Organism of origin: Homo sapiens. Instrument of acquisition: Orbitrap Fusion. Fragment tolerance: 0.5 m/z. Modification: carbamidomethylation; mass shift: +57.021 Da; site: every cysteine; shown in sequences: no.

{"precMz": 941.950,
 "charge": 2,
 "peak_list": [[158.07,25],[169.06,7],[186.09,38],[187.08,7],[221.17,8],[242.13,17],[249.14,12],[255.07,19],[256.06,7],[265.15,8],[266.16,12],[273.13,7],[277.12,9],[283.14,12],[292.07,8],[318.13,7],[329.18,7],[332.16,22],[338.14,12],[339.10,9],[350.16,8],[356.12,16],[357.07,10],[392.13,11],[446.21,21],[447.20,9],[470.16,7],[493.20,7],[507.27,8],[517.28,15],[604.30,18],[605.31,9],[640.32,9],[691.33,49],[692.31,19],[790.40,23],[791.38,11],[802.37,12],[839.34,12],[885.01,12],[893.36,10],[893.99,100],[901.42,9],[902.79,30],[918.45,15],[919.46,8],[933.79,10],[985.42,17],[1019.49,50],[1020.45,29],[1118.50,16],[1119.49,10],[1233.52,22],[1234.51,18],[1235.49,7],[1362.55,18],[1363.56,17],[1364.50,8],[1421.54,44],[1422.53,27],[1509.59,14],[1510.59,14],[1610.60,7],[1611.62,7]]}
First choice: NASTFEDVTQVSSAYQK[+8.0142] (confidence 99%)
Modified residues: a heavy SILAC label on K17; Formula: C74[13C]6H123N19[15N]2O31; Cleavages seen: 15 of 16; Protein's organism: Homo sapiens; Neutral mass: 1881.885 Da; Residues whose order the peaks leave open: Q16-K17
Interpreted peaks:
y2	283.14
y3	446.21
y4	517.28
y5	604.30
y6	691.33
y7	790.40
y8	918.45
y9	1019.49
y10	1118.50
y11	1233.52
y12	1362.55
y13	1509.59
y16^2+	885.01
b2	186.09
b3	273.13
y2-H2O	265.15
y2-NH3	266.16
y8-NH3	901.42
b2-NH3	169.06
b3-H2O	255.07
b4-H2O	356.12
a2	158.07
a5	493.20
y5 13C	605.31
y6 13C	692.31
y7 13C	791.38
y8 13C	919.46
y9 13C	1020.45
y10 13C	1119.49
y11 13C	1234.51
y12 13C	1363.56
y13 13C	1510.59